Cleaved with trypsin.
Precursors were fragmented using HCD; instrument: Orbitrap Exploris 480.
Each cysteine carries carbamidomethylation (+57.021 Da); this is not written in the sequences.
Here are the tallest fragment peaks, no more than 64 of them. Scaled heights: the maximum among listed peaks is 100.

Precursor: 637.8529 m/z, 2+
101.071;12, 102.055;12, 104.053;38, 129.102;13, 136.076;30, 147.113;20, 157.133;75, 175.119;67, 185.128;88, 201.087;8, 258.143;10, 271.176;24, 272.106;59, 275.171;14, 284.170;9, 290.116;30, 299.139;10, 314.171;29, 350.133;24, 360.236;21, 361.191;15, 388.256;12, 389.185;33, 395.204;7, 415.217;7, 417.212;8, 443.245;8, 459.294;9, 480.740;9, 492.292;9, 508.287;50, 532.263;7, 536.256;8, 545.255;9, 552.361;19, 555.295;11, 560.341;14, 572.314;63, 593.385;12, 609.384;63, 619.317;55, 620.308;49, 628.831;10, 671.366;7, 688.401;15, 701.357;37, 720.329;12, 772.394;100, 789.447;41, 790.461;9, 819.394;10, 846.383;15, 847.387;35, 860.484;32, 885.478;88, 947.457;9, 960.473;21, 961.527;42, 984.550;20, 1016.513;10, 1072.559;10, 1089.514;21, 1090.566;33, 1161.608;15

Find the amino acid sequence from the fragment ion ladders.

The precursor ion (m/z 637.8529, charge 2+) has a neutral mass of 1273.691 Da.

y series read C-terminus first; origin at water plus a proton (19.018):
y1 147.113: +128.095 = K
y2 275.171: +128.058 = Q
y3 388.256: +113.085 = L/I
y4 459.294: +71.038 = A
y5 560.341: +101.047 = T
y6 688.401: +128.060 = Q
y7 789.447: +101.046 = T
y8 860.484: +71.037 = A
y9 961.527: +101.043 = T
y10 1090.566: +129.039 = E
y11 1161.608: +71.042 = A
Subtract the last y ion from the whole peptide (MH+): 113.09 = L/I

For the b series, read from the N-terminus and start from a proton (1.007):
b2 185.128: +184.121 = possibly A + L/I (order not shown)
b3 314.171: +129.043 = E
b4 415.217: +101.046 = T

The assignment is LAETATQTAIQK, and calculation gives its mass as 1273.688 Da. The masses do not tell L from I, so that choice is not read from the ladders.

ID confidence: near certain, 99%
Fragment annotation:
mz,ion
147.113,y1
275.171,y2
388.256,y3
459.294,y4
560.341,y5
688.401,y6
789.447,y7
860.484,y8
961.527,y9
1090.566,y10
1161.608,y11
185.128,b2
314.171,b3
415.217,b4
129.102,y1-H2O
258.143,y2-NH3
671.366,y6-NH3
1072.559,y10-H2O
157.133,a2
101.071,Imm-Q
102.055,Imm-E
Probable co-eluting peptide: GTMVLAEPDGRK, 2+, precursor 637.33. Ions: b3 290.116, y3 360.236, b4 389.185, y5 572.314, y6 701.357, y7 772.394, y8 885.478, y9 984.550